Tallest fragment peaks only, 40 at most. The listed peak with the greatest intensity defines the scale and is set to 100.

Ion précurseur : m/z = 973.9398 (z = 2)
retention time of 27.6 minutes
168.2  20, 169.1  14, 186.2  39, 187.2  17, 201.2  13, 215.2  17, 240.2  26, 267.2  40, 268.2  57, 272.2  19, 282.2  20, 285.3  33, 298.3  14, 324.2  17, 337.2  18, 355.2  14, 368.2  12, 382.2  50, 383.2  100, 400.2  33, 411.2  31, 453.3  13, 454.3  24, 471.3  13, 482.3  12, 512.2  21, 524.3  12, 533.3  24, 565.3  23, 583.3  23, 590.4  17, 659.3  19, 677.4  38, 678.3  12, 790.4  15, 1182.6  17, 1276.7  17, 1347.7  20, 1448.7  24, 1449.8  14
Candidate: QGVDVTANQDEISGHETF
How sure: secure
Chemical formula: C81H123N23O33
Calculated monoisotopic mass: 1945.8654 Da
Mass error: -0.2 ppm
Share of listed intensity explained: 65%
Cleavages seen: 11 of 17
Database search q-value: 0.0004
Protein's organism: Apis mellifera
Peptide ends: one end was not made by the enzyme
Fragment assignments:
* 168.2 = b2-H2O
* 186.2 = b2
* 267.2 = y2
* 268.2 = b3-NH3
* 285.3 = b3
* 382.2 = b4-H2O
* 383.2 = b4-NH3
* 400.2 = b4
* 471.3 = a5
* 482.3 = b5-NH3
* 533.3 = y4
* 583.3 = b6-NH3
* 590.4 = y5
* 659.3 = y6-H2O
* 677.4 = y6
* 678.3 = y6 M+1
* 790.4 = y7
* 1276.7 = y11
* 1347.7 = y12
* 1448.7 = y13
* 1449.8 = y13 M+1

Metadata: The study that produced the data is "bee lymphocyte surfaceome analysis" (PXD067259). This sample is of Apis mellifera origin. Recorded for this sample: material: hemocytes; extract: cell-surface tryptic shaving peptides. Digestion was done with trypsin. Instrument: Orbitrap Exploris 240 (fragmentation by HCD). MS2 resolution: low (0.5 m/z tolerance).